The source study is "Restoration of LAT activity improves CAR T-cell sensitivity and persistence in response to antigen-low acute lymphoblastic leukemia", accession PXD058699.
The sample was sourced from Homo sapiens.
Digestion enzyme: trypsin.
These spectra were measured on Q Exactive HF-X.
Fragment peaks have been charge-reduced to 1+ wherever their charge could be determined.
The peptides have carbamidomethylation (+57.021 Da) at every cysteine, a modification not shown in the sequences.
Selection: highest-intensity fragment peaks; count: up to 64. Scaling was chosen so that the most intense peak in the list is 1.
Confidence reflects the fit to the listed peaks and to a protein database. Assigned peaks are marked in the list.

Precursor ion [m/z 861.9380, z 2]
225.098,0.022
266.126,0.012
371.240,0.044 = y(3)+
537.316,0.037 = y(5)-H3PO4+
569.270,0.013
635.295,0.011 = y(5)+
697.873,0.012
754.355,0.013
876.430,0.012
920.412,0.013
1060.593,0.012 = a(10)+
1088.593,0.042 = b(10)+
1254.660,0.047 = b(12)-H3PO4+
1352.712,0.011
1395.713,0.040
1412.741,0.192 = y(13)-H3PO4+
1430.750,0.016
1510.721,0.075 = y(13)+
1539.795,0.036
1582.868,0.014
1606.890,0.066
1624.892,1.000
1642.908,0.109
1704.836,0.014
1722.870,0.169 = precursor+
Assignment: LVPTGPTHREPS[Phospho]PVR (prob. 0.60) / other (prob. 0.40)
Measured neutral mass: 1721.861 Da